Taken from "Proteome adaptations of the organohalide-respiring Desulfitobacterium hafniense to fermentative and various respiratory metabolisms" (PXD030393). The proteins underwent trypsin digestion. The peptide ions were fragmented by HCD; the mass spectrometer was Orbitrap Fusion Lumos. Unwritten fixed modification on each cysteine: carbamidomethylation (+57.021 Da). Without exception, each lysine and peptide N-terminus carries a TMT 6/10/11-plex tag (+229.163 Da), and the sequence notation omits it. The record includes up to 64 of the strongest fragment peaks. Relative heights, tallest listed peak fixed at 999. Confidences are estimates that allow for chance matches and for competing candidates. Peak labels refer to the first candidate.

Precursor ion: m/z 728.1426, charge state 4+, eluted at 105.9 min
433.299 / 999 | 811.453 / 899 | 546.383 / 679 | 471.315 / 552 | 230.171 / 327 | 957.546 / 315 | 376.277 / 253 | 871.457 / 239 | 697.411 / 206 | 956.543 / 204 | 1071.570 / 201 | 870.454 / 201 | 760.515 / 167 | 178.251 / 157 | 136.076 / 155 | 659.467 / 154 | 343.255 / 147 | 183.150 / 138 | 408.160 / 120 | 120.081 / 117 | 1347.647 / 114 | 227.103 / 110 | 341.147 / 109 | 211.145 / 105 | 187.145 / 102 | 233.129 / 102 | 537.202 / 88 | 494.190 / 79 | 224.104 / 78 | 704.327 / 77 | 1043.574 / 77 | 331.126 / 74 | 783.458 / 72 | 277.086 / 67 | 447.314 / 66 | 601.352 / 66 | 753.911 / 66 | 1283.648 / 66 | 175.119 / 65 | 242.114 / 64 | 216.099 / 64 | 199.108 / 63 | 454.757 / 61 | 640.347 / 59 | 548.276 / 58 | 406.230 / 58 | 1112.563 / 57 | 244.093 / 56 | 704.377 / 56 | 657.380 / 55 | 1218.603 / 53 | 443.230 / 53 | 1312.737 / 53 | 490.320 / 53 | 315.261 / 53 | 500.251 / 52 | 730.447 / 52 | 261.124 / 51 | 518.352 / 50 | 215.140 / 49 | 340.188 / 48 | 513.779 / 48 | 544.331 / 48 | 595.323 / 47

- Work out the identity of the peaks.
  y1	376.277
y2	433.299
y3	546.383
y4	659.467
y5	760.515
b1	343.255
b2	471.315
b4	697.411
b5	811.453
b7	1071.570
b8	1218.603
b9	1347.647
b9-64	1283.648
a1	315.261
a5	783.458
a7	1043.574
int(PI-28)	183.150
int(TI-28)	187.145
int(PE-28)	199.108
int(PI)	211.145
int(TI)	215.140
int(SQ)	216.099
int(PE)	227.103
int(PY-28)	233.129
int(EN)	244.093
int(PY)	261.124
int(M[Oxidation]E)	277.086
int(SQD)	331.126
int(EPI)	340.188
int(PEN)	341.147
int(PYM[Oxidation])	408.160
int(YSQD)	494.190
int(PYM[Oxidation]E)	537.202
int(PIYSQD)	704.327
Y immonium	136.076
tag ion	230.171

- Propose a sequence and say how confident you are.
  LQPENPYM[Oxidation]EPIYSQDVTILGK 0.99

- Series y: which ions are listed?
  y1, y2, y3, y4 and y5.

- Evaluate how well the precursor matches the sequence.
  Calculated m/z 728.1397 implies an error of +3.9 ppm.